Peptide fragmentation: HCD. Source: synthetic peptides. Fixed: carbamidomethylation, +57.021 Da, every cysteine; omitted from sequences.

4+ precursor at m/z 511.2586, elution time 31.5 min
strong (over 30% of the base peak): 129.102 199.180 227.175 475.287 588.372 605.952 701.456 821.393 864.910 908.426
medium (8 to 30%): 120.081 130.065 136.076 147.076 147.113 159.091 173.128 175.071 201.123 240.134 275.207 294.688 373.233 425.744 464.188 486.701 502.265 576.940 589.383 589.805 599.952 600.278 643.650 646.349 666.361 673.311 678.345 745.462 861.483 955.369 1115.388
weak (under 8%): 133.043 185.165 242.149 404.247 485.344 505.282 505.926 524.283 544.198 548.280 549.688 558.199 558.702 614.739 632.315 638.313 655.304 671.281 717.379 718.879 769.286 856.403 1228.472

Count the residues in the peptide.
The peptide has 18 residues.

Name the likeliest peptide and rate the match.
ILSSGNDHGNWCIIAEKK
Match confidence: 99%

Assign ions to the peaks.
129.102	y1-H2O
133.043	imm(C(cam))
147.076	int. SS-CO
147.113	y1
159.091	imm(W)
173.128	int. LS-CO
175.071	int. SS
199.180	a2
201.123	int. LS
227.175	b2
275.207	y2
294.688	y5^2+
404.247	y3
475.287	y4
524.283	y8^2+
576.940	y15^3+
588.372	y5
605.952	y16^3+
643.650	y17^3+
671.281	b12^2+
678.345	y11^2+
701.456	y6
821.393	y14^2+
856.403	y15-NH3^2+
861.483	y7
864.910	y15^2+
908.426	y16^2+

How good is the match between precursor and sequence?
The computed m/z is 511.2586; the error is therefore +0.1 ppm.

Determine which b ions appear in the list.
b2 and b12.

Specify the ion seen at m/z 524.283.
m/z 524.283: y8^2+, the last 8 residues (WCIIAEKK), charge 2+.